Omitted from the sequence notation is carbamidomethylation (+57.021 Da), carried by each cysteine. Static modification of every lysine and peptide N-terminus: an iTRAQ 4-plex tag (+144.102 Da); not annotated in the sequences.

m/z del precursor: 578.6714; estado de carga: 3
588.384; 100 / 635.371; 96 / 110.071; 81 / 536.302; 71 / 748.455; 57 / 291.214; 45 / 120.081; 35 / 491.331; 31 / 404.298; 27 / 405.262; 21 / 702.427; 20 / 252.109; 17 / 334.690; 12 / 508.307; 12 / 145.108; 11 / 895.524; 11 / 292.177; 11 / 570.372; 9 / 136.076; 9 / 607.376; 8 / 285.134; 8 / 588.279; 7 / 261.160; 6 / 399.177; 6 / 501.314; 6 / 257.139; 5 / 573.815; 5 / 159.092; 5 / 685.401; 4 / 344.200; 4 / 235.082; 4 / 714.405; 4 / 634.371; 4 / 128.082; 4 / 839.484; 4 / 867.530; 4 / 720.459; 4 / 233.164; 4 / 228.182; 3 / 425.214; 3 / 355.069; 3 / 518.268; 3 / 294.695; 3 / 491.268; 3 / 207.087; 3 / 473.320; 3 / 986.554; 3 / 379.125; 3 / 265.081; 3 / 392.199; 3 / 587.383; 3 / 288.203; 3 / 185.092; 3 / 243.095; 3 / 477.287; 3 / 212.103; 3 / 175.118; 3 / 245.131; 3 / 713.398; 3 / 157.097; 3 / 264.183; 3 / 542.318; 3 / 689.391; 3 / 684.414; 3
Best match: FLMVIFHNPSLK
Estimated confidence: 0.99
Formula: C78[13C]6H132N18[15N]2O17S | Monoisotopic mass: 1732.9942 Da | Error: -1.1 ppm | Intensity explained: 88% | Protein's organism: Mus musculus | Precursor neutral mass: 1732.992 Da | Stretches of unproven order: none
Matched peaks: 110.071 = imm H | 120.081 = imm F | 145.108 = intact tag | 157.097 = int(PS-CO) | 185.092 = int(PS) | 212.103 = int(NP) | 233.164 = int(IF-CO) | 245.131 = int(LM) | 252.109 = int(HN) | 257.139 = int(FH-CO) | 261.160 = int(IF) | 264.183 = a1 | 285.134 = int(FH) | 291.214 = y1 | 292.177 = b1 | 294.695 = y4 2+ | 344.200 = int(LMV) | 399.177 = int(FHN) | 404.298 = y2 | 405.262 = b2 | 473.320 = y3-H2O | 491.268 = int(MVIF) | 491.331 = y3 | 508.307 = a3 | 536.302 = b3 | 570.372 = y4-H2O | 573.815 = b8 2+ | 588.384 = y4 | 607.376 = a4 | 635.371 = b4 | 684.414 = y5-H2O | 685.401 = y5-NH3 | 702.427 = y5 | 713.398 = b11-H2O 2+ | 720.459 = a5 | 748.455 = b5 | 839.484 = y6 | 867.530 = a6 | 895.524 = b6 | 986.554 = y7

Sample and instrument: Derived from Mus musculus. Sample details: material: sperm; itraq mix: Cmtm4 knockout and wild type. Protease: trypsin. Acquisition was done on Q Exactive.